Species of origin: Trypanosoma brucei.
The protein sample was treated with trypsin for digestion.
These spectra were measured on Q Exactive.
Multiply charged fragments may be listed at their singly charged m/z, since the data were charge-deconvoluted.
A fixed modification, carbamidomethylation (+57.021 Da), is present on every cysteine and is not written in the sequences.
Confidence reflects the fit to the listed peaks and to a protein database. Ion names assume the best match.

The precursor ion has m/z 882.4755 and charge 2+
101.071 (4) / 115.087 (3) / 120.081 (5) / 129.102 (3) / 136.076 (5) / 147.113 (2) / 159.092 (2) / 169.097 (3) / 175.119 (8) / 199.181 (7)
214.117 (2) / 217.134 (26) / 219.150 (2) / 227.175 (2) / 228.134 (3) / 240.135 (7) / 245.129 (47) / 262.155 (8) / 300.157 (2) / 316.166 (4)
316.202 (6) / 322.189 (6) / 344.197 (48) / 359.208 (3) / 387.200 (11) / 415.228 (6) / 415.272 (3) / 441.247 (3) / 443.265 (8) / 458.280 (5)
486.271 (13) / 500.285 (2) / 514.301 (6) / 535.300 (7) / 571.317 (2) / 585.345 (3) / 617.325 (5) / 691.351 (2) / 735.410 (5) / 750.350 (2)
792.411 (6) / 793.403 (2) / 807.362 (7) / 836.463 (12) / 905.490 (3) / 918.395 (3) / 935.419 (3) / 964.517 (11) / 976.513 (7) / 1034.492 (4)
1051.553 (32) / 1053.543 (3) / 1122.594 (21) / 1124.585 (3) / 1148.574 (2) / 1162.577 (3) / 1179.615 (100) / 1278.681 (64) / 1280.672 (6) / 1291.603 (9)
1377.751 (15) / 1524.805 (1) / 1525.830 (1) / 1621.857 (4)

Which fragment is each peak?
175.119 y1 | 322.189 y2 | 535.300 y4 | 735.410 y6 | 836.463 y7 | 964.517 y8 | 1051.553 y9 | 1122.594 y10 | 1179.615 y11 | 1278.681 y12 | 1377.751 y13 | 1524.805 y14 | 1621.857 y15 | 240.135 b3 | 387.200 b4 | 486.271 b5 | 585.345 b6 | 1162.577 y11-NH3 | 115.087 a2 | 359.208 a4 | 458.280 a5 | 169.097 int. AP | 214.117 int. VN | 217.134 int. PF-CO | 228.134 int. VGA | 245.129 int. PF | 316.166 int. APF | 344.197 int. PFV | 443.265 int. PFVV | 500.285 int. PFVVG | 101.071 imm(Q) | 120.081 imm(F)

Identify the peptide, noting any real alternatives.
AAPFVVGASQTTVNVFR
Confidence: 0.99